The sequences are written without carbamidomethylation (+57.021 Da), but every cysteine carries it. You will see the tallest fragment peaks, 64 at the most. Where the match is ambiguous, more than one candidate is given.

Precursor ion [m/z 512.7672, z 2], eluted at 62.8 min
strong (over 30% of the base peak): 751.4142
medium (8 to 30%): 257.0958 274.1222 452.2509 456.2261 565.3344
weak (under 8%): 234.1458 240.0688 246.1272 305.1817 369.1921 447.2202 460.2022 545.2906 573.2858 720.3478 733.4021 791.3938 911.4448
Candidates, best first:
1. LCWIFASK - very high
PTMs: only the fixed ones | Bonds covered: 6 of 7 | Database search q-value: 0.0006 | Neutral mass: 1023.520 Da | Termini: one end was not made by the enzyme | Order not fixed by the main ion series: S7-K8
Peak annotations:
  234.1458 y2
  246.1272 a2
  274.1222 b2
  305.1817 y3
  447.2202 y7-H2O++
  452.2509 y4
  456.2261 y7++
  460.2022 b3
  545.2906 a4
  565.3344 y5
  573.2858 b4
  720.3478 b5
  733.4021 y6-H2O
  751.4142 y6
  791.3938 b6
  911.4448 y7

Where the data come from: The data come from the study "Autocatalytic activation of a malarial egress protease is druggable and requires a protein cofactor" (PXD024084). The sample under study is from Plasmodium falciparum 3D7. The study examines how the malaria parasite egress protease SERA6 is activated at egress. Internally HA-tagged SERA6 (SERA6-mTAP) was immunoprecipitated from schizonts sampled over the course of egress. Coomassie-stained gel bands were analysed by peptide mapping to define the processed SERA6 species and co-purifying proteins. The sample: material: schizonts (in human erythrocytes); extract: anti-HA immunoprecipitate, SDS-PAGE gel band; fraction: gel band H. Proteins were cut into peptides with trypsin. Fragmentation: CID; instrument: Orbitrap Fusion Lumos.